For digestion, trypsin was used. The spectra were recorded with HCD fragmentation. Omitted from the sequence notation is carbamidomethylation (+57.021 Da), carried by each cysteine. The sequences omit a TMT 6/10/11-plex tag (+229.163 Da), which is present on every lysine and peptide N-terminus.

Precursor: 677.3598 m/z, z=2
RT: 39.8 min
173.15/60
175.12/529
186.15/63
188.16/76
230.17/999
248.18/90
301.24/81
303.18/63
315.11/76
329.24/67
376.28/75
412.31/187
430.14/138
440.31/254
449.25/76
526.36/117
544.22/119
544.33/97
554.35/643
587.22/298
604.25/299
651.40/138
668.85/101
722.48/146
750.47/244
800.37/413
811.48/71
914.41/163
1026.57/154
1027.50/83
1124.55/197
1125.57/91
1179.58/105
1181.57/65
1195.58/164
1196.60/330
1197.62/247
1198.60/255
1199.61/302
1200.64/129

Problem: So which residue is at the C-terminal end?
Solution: Arginine, R.

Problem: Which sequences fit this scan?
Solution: PLNPVPGCDR
Confidence: 99%

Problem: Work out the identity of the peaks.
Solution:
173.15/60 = ?
175.12/529 = y1
186.15/63 = ?
188.16/76 = ?
230.17/999 = cleaved tag
248.18/90 = ?
301.24/81 = ?
303.18/63 = ?
315.11/76 = int(PGC)
329.24/67 = ?
376.28/75 = ?
412.31/187 = a2
430.14/138 = int(PGCD)
440.31/254 = b2
449.25/76 = ?
526.36/117 = a3
544.22/119 = ?
544.33/97 = ?
554.35/643 = b3
587.22/298 = y5-NH3
604.25/299 = y5
651.40/138 = b4
668.85/101 = parent-NH3^2
722.48/146 = a5
750.47/244 = b5
800.37/413 = y7
811.48/71 = ?
914.41/163 = y8
1026.57/154 = ?
1027.50/83 = y9
1124.55/197 = ?
1125.57/91 = ?
1179.58/105 = ?
1181.57/65 = ?
1195.58/164 = ?
1196.60/330 = ?
1197.62/247 = ?
1198.60/255 = ?
1199.61/302 = ?
1200.64/129 = ?